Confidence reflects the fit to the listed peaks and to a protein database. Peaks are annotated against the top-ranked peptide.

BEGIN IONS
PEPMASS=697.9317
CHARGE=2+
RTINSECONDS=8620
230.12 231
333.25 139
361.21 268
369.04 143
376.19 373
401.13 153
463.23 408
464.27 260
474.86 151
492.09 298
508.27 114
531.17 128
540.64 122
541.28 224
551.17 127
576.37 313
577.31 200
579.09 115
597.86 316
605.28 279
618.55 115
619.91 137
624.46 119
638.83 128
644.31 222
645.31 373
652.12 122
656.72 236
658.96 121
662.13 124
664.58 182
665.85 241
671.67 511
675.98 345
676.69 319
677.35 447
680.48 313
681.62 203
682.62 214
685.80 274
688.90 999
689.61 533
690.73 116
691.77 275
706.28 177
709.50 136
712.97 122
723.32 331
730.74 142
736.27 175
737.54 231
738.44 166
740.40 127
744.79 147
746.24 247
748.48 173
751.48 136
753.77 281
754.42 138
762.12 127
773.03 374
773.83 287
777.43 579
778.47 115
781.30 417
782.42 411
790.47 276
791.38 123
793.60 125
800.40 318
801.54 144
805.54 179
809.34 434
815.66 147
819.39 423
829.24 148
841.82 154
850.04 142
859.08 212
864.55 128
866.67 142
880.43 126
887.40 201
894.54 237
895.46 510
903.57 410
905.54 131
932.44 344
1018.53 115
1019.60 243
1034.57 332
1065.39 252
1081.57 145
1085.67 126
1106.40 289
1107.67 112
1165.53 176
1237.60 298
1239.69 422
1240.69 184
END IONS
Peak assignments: 376.19 (y1), 463.23 (y2), 576.37 (y3), 790.47 (y5), 903.57 (y6), 1034.57 (y7), 361.21 (b1), 492.09 (b2), 605.28 (b3), 706.28 (b4), 819.39 (b5), 932.44 (b6), 1019.60 (b7), 688.90 (p-H2O 2+), 791.38 (y5 13C)
Peptide matches:
* [TMT6plex]-MMLTLISK[TMT6plex] 0.99
Modified residues: a TMT 6/10/11-plex tag on the N-terminus and a TMT 6/10/11-plex tag on K8
Chemical formula: C57[13C]8H117N11[15N]2O15S2
Calculated monoisotopic mass: 1393.8443 Da
Matched intensity: 22%
Bonds covered: 7 of 7
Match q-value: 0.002
Residues the ladder does not order: none

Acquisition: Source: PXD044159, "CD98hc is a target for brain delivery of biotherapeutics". Organism of origin: Homo sapiens. Proteins were proteolysed with trypsin. Instrument: Orbitrap Fusion, CID. The fragment scans are low resolution (about ±0.5 m/z).